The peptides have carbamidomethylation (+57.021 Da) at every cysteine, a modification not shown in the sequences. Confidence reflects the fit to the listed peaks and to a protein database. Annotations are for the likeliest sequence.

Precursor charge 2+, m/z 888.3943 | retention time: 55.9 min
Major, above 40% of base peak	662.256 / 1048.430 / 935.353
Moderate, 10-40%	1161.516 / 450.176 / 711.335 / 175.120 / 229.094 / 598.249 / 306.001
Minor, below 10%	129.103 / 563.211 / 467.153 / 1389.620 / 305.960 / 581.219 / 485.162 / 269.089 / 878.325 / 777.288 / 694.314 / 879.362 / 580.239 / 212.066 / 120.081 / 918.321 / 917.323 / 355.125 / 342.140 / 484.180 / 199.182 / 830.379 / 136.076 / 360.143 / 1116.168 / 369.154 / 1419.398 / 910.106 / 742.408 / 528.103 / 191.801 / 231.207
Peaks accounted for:
175.120	y1 +R
450.176	y3 +CD
662.256	y5 +PD
777.288	y6 +D
878.325	y7 +T
935.353	y8 +G
1048.430	y9 +I
1161.516	y10 +I
1389.620	y12 +DL
229.094	b2 +NN
918.321	y8-NH3
212.066	b2-NH3
269.089	b3-NH3
369.154	b4-H2O
484.180	b5-H2O
485.162	b5-NH3
598.249	b6-NH3
711.335	b7-NH3
Assignment: NNGTDLIIGTDPDCDR
Estimated confidence: 0.99
Modifications: only the fixed ones | Formula: C70H114N22O30S | Monoisotopic mass: 1774.7792 Da | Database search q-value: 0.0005 | Taxon: Clostridioides difficile | Measured neutral mass: 1774.774 Da

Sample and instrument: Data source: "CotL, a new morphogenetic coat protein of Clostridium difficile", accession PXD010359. Biological source: Clostridioides difficile 630. The proteins had been digested by trypsin. Tandem mass spectra were obtained on Q Exactive HF by means of HCD fragmentation.